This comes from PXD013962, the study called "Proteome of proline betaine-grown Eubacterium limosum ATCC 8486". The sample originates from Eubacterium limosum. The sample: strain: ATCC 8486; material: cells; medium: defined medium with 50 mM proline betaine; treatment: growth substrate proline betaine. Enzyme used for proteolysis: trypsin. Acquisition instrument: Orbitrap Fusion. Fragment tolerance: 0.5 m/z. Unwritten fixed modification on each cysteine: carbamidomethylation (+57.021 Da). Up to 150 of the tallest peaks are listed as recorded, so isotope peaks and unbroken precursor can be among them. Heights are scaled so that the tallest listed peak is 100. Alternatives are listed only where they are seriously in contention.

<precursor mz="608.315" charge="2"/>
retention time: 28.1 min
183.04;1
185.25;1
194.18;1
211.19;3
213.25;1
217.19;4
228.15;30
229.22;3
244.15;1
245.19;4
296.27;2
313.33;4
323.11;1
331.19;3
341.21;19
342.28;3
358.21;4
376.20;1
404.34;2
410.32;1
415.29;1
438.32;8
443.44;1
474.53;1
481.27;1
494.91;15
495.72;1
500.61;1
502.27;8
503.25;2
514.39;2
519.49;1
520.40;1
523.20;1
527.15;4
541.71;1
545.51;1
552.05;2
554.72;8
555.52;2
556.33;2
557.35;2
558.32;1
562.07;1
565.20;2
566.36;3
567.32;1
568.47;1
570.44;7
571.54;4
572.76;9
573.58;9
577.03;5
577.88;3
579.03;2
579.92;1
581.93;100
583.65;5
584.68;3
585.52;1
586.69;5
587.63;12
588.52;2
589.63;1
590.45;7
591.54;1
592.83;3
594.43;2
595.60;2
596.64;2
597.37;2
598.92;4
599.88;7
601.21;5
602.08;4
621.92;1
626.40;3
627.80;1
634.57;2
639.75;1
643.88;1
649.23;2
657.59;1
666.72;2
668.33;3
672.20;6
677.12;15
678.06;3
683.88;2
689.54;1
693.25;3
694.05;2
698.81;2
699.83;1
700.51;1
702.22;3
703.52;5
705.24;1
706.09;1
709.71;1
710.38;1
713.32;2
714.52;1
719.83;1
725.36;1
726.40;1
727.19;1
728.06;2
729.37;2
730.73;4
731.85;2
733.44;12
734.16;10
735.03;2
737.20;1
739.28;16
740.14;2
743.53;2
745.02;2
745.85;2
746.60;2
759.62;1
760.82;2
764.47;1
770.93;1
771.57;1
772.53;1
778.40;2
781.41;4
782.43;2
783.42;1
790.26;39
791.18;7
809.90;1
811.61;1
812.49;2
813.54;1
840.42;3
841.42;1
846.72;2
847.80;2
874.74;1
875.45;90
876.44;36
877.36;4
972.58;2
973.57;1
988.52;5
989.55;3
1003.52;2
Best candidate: LNIPGMSVCPK, almost certain
Modified residues: only the fixed ones | Elemental formula: C52H90N14O15S2 | Calculated monoisotopic mass: 1214.6152 Da | Explained intensity: 31% | Bond coverage: 6 of 10 | From protein: Large ribosomal subunit protein bL32 (rpmF, A0A0U2MGX6) | Position in protein: 22-32 | Taxon: Eubacterium limosum | Measured neutral mass: 1214.615 Da | Stretches of unproven order: L1-N2, G5-M6, C9-K11
What each peak is:
mz,ion
211.19,b2-NH3
228.15,b2
313.33,a3
341.21,b3
404.34,y3
438.32,b4
494.91,y9++
503.25,y4
626.40,b6
713.32,b7
778.40,y7
875.45,y8
876.44,y8 isotope
988.52,y9
989.55,y9 isotope